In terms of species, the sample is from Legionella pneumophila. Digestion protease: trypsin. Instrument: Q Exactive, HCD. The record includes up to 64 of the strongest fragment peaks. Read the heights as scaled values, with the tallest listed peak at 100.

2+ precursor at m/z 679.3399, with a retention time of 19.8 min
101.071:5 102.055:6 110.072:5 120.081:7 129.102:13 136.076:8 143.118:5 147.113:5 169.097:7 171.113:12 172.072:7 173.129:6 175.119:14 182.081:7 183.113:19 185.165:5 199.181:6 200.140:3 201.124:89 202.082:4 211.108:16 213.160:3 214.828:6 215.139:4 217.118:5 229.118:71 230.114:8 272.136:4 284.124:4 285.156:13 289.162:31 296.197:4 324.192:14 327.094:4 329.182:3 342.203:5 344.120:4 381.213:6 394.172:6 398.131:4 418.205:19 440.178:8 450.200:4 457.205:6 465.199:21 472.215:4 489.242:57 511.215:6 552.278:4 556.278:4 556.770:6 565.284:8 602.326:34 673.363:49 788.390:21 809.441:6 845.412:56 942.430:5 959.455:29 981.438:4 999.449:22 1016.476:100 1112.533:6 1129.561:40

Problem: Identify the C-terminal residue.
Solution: Arginine (R)

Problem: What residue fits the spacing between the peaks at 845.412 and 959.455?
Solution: The two peaks differ by 114.043; this matches asparagine (N), residue mass 114.043.

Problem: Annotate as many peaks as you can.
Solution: 175.119: y1 +R, 289.162: y2 +N, 418.205: y3 +E, 489.242: y4 +A, 602.326: y5 +L, 673.363: y6 +A, 788.390: y7 +D, 845.412: y8 +G, 959.455: y9 +N, 1016.476: y10 +G, 1129.561: y11 +L, 565.284: y11^2, 229.118: b2 +EV, 342.203: b3 +L, 272.136: y2-NH3, 472.215: y4-NH3, 942.430: y9-NH3, 999.449: y10-NH3, 1112.533: y11-NH3, 556.278: y11-H2O^2, 556.770: y11-NH3^2, 211.108: b2-H2O, 324.192: b3-H2O, 381.213: b4-H2O, 552.278: b6-H2O, 102.055: a1, 201.124: a2, 143.118: LG-CO internal, 171.113: LG internal, 172.072: GN internal, 185.165: VL-CO internal, 213.160: VL internal, 285.156: LGN internal, 344.120: GNGD internal

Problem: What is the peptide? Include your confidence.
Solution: EVLGNGDALAENR (0.99)

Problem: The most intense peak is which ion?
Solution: You are looking at y10 at m/z 1016.476, which corresponds to the last 10 residues (GNGDALAENR), charge 1+.

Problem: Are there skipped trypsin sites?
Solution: Missed sites: 0.

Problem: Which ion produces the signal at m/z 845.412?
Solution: m/z 845.412, ion y8, the last 8 residues (GDALAENR), charge 1+.